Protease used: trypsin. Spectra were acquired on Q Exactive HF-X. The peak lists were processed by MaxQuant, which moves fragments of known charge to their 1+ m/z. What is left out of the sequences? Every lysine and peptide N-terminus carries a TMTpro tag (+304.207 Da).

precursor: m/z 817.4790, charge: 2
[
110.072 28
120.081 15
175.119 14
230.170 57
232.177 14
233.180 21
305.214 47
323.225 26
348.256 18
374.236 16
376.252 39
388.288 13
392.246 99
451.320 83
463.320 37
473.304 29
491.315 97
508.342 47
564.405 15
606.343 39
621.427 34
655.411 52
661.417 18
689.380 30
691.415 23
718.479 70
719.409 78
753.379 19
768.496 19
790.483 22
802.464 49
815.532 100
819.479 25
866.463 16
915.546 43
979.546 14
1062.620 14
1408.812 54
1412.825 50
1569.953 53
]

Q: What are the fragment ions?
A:
y1: 451.320
y2: 508.342
y3: 655.411
y4: 768.496
b1: 376.252
b3: 606.343
b4: 753.379
b5: 866.463
b6: 979.546
y2-NH3: 491.315
b4-CH4SO: 689.380
b5-CH4SO: 802.464
b6-CH4SO: 915.546
b7-CH4SO: 1062.620
a1: 348.256
Imm-F: 120.081
tag ion: 305.214

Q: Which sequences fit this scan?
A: ATEM[Oxidation]LIFGK, confident, 99%

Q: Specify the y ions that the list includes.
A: y1, y2, y3 and y4.